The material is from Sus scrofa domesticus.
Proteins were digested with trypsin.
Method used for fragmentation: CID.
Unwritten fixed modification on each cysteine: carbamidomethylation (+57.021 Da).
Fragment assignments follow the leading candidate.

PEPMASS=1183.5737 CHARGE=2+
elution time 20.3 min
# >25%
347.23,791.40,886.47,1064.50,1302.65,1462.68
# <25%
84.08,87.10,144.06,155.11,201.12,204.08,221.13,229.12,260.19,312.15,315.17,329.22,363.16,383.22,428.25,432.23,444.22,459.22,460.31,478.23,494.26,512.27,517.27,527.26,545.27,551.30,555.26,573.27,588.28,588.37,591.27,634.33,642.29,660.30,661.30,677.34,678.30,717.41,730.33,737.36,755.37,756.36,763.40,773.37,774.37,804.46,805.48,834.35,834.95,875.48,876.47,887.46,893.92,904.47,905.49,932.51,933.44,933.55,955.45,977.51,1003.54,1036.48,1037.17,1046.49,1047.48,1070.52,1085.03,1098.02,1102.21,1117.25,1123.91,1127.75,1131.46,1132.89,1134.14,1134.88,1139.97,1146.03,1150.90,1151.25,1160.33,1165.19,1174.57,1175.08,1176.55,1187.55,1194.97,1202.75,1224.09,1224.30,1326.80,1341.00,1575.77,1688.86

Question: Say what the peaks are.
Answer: 201.12 a2 | 229.12 b2 | 312.15 b3-H2O | 315.17 int(NSL) | 329.22 y3-H2O | 347.23 y3 | 459.22 b4-H2O | 460.31 y4 | 573.27 b5-H2O | 588.37 y5 | 591.27 b5 | 660.30 b6-H2O | 661.30 b6-NH3 | 678.30 b6 | 717.41 y6 | 763.40 a7 | 773.37 b7-H2O | 774.37 b7-NH3 | 791.40 b7 | 804.46 y7 | 875.48 y8 | 886.47 b8-H2O | 887.46 b8-NH3 | 904.47 b8 | 932.51 y9 | 1003.54 y10 | 1046.49 b9-H2O | 1047.48 b9-NH3 | 1064.50 b9 | 1174.57 precursor-H2O(2+) | 1175.08 precursor-NH3(2+) | 1302.65 y13 | 1462.68 y14 | 1575.77 y15 | 1688.86 y16

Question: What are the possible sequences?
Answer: EVTFNSLLCPSDAGASEQLSLK (prob. 99%)

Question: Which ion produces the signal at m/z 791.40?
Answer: The peak at m/z 791.40 is b7: the first 7 residues (EVTFNSL), charge 1+.